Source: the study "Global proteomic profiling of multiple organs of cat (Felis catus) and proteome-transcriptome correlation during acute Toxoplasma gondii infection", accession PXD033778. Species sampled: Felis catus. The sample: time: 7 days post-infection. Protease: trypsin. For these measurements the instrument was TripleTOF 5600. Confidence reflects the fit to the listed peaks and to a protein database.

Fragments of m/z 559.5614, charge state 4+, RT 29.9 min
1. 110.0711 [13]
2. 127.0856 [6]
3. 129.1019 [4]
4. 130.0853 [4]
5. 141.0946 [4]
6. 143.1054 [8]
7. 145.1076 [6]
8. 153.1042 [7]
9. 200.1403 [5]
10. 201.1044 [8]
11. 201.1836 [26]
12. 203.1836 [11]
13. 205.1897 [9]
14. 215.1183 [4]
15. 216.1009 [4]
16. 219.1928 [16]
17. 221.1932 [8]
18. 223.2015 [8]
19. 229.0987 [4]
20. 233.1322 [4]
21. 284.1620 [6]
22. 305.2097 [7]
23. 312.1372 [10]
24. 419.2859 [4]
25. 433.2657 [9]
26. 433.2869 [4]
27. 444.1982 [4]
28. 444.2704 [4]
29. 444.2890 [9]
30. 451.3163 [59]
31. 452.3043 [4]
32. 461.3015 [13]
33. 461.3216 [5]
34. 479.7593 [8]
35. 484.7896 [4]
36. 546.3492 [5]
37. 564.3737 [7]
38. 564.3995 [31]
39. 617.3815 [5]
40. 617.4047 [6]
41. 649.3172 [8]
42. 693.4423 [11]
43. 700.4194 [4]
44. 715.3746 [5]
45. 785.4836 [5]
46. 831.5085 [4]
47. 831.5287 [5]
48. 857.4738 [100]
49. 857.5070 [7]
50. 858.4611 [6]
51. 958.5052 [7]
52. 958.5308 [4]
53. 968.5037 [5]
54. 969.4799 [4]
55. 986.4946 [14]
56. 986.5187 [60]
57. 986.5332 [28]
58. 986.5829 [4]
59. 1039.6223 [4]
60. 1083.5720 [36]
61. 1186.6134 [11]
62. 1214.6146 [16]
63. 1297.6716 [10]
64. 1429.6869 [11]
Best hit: [iTRAQ8plex]-RPSPDEPMTNLELK[iTRAQ8plex]
Confidence in the match: 0.99
PTMs: an iTRAQ 8-plex tag on the N-terminus and an iTRAQ 8-plex tag on K14
Calculated mass: 2234.2190 Da
Mass error: -1.1 ppm
Intensity explained: 50%
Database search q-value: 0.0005
Organism: Felis catus
Measured neutral mass: 2234.216 Da
Residues whose order the peaks leave open: R1-D5, T9-N10
Labelled peaks: 201.1044 internal PM-CO, 229.0987 internal PM, 305.2097 whole tag, 451.3163 y1, 564.3995 y2, 617.4047 a3, 693.4423 y3, 857.4738 b5, 968.5037 b6-H2O, 986.5187 b6, 1083.5720 b7, 1186.6134 a8, 1214.6146 b8, 1429.6869 b10